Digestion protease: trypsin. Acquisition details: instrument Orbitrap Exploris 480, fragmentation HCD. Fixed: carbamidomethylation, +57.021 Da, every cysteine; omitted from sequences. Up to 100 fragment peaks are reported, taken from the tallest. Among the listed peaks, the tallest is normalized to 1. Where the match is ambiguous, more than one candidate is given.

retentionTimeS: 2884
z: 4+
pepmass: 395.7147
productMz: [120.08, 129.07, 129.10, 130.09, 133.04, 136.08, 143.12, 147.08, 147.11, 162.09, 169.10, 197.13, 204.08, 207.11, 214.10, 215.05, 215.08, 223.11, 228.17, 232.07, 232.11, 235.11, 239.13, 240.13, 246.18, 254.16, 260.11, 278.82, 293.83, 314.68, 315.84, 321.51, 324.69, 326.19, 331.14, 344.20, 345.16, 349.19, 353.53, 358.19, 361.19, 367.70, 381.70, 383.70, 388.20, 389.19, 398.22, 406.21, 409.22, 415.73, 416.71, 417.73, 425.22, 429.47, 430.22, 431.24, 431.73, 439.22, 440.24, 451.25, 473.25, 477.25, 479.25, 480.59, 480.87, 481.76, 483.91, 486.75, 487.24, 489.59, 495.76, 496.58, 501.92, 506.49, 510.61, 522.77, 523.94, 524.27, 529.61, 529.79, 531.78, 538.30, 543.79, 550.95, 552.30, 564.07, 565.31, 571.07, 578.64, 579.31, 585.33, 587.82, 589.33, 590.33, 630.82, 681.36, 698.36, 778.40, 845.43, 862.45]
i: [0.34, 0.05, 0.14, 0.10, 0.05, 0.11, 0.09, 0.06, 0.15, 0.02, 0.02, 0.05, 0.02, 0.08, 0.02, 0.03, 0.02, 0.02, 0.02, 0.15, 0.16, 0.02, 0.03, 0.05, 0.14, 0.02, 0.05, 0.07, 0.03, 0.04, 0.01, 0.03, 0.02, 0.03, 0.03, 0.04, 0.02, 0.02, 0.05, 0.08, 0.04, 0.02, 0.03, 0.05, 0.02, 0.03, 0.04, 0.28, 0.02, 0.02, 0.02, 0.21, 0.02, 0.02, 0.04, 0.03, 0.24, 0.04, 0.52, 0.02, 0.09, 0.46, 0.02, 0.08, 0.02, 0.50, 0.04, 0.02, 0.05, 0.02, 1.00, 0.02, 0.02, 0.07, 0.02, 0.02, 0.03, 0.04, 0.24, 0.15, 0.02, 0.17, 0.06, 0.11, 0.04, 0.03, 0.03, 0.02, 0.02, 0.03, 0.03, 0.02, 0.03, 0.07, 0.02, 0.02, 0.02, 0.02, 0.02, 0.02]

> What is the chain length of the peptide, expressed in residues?
The peptide is 13 residues long.

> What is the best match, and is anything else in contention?
LDRSRSFQIACVK (0.99)

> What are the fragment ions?
m/z 120.08: immonium F
m/z 129.10: y1-H2O
m/z 130.09: y1-NH3
m/z 133.04: immonium C(cam)
m/z 147.11: y1
m/z 204.08: int AC-CO
m/z 207.11: int SF-CO
m/z 228.17: y2-H2O
m/z 232.07: int AC
m/z 232.11: int CV-CO
m/z 235.11: int SF
m/z 239.13: y4++
m/z 246.18: y2
m/z 260.11: int CV
m/z 314.68: b5++
m/z 331.14: int ACV
m/z 345.16: int IAC
m/z 349.19: b6-H2O++
m/z 358.19: b6++
m/z 388.20: y3-H2O
m/z 389.19: y3-NH3
m/z 406.21: y3
m/z 431.73: b7++
m/z 451.25: y11+++
m/z 477.25: y4
m/z 486.75: b8-H2O++
m/z 487.24: b8-NH3++
m/z 489.59: y12+++
m/z 495.76: b8++
m/z 543.79: b9-NH3++
m/z 552.30: b9++
m/z 579.31: b10-NH3++
m/z 587.82: b10++
m/z 590.33: y5
m/z 698.36: b6-NH3
m/z 845.43: b7-NH3
m/z 862.45: b7

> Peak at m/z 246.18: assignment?
m/z 246.18 is due to y2, that is, the last 2 residues (VK), charge 1+.

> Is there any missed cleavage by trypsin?
2 in total, after R3 and R5.